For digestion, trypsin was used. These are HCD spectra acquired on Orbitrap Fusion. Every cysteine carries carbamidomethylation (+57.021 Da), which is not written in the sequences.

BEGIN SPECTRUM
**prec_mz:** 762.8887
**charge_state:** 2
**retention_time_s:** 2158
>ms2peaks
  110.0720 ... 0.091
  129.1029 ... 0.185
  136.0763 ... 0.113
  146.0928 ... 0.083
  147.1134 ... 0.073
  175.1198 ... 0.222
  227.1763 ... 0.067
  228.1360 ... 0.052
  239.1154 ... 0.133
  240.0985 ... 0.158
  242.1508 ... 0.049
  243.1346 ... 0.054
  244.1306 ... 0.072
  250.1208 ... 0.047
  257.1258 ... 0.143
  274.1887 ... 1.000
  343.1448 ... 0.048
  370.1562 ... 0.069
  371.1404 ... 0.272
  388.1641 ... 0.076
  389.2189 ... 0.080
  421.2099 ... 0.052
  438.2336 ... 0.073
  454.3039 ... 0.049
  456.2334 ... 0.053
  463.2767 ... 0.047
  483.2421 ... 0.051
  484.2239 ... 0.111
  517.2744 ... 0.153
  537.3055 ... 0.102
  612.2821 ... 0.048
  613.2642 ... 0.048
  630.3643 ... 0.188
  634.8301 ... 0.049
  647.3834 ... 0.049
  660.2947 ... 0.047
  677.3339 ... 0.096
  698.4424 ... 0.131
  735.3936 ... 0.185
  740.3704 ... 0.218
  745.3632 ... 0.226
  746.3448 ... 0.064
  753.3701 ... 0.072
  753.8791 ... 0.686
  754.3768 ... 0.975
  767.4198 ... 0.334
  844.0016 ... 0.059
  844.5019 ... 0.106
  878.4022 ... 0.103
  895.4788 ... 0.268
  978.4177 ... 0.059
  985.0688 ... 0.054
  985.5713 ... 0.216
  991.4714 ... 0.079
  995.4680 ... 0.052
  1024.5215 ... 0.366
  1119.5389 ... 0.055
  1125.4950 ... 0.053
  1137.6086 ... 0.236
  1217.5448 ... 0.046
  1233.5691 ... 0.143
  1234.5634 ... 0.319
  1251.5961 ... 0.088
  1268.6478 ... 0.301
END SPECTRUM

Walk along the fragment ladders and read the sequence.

The neutral mass is 1523.763 Da for the 2+ precursor at m/z 762.8887.

y ladder, starting at 19.018 for water plus a proton, read from the C-terminus:
y1 175.1198: +156.1020 = R
y2 274.1887: +99.0689 = V
y3 389.2189: +115.0302 = D
y4 517.2744: +128.0555 = Q
y5 630.3643: +113.0899 = L/I
y6 767.4198: +137.0555 = H
y7 895.4788: +128.0590 = Q
y8 1024.5215: +129.0427 = E
y9 1137.6086: +113.0871 = L/I
y10 1268.6478: +131.0392 = M
Taking the last y ion from MH+ leaves 256.12 = perhaps Q + Q

We read the b series from the N-terminus, starting from a proton (1.007):
b2 257.1258: +256.1185 = perhaps Q + Q
b3 388.1641: +131.0383 = M
b ion 1251.5961: +863.4320 = a gap, left open
Final b -> MH+ less water: 255.16 = maybe R + V; order not shown

Partial sequence: (256.1185 Da)MLEQHLQDVR. Read L as L or I.

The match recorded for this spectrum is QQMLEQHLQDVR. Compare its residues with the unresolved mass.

QQ accounts for the 256.1185 gap (calc. 256.117).
The peptide's calculated mass is 1523.751 Da.

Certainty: confident, 99%
Matched peaks: 175.1198 (y1) | 274.1887 (y2) | 389.2189 (y3) | 517.2744 (y4) | 630.3643 (y5) | 767.4198 (y6) | 895.4788 (y7) | 1024.5215 (y8) | 1137.6086 (y9) | 1268.6478 (y10) | 634.8301 (y10^2) | 257.1258 (b2) | 388.1641 (b3) | 1251.5961 (b10) | 239.1154 (b2-H2O) | 240.0985 (b2-NH3) | 370.1562 (b3-H2O) | 371.1404 (b3-NH3) | 483.2421 (b4-H2O) | 484.2239 (b4-NH3) | 612.2821 (b5-H2O) | 613.2642 (b5-NH3) | 991.4714 (b8-NH3) | 1119.5389 (b9-NH3) | 1233.5691 (b10-H2O) | 1234.5634 (b10-NH3) | 753.8791 (precursor-H2O^2) | 754.3768 (precursor-NH3^2) | 242.1508 (internal LQ) | 243.1346 (internal LE) | 110.0720 (immonium H)